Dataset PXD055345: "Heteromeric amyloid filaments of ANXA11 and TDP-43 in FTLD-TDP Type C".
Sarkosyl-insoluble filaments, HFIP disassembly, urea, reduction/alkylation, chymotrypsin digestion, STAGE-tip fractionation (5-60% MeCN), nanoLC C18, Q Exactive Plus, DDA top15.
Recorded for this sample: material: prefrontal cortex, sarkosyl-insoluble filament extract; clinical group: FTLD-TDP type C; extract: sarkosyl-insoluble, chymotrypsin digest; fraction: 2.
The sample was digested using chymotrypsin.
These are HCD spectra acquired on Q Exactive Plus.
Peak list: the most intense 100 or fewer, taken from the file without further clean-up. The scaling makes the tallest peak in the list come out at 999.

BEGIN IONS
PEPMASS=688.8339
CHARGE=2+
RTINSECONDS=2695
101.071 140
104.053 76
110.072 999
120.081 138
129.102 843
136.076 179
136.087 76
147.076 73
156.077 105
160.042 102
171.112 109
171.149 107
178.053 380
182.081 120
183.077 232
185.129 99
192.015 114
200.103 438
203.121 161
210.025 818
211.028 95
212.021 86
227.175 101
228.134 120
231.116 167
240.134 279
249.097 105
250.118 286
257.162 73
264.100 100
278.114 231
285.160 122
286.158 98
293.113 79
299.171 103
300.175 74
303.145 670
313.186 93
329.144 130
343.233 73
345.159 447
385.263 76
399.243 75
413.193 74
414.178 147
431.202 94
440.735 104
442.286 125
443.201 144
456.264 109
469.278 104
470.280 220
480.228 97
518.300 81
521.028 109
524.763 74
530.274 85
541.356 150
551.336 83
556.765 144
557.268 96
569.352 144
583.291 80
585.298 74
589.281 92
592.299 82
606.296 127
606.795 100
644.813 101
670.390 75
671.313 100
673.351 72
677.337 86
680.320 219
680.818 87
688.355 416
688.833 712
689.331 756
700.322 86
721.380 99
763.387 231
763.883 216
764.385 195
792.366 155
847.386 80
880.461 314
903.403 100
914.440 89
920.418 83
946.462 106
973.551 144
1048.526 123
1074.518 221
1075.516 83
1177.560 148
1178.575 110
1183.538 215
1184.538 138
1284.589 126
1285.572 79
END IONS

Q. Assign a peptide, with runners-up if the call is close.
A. AQEKQDFVQHF
Posterior probability: 0.99

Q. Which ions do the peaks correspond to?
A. y2 at 303.145; y3 at 431.202; y4 at 530.274; y5 at 677.337; y6 at 792.366; y7 at 920.418; y8 at 1048.526; y8²⁺ at 524.763; y9 at 1177.560; y9²⁺ at 589.281; b2 at 200.103; b3 at 329.144; b5 at 585.298; b6 at 700.322; b7 at 847.386; b8 at 946.462; b9 at 1074.518; b10²⁺ at 606.296; y3-H2O at 413.193; y3-NH3 at 414.178; y7-NH3 at 903.403; b2-NH3 at 183.077; precursor-NH3²⁺ at 680.320; precursor²⁺ at 688.833; immonium Q at 101.071; immonium H at 110.072; immonium F at 120.081; b10²⁺ isotope at 606.795; precursor-NH3²⁺ isotope at 680.818; precursor²⁺ isotope at 689.331; b9 isotope at 1075.516

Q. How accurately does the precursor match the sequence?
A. Theory gives m/z 688.8333; the error is then +0.9 ppm.

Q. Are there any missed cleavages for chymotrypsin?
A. The count is 1, after F7.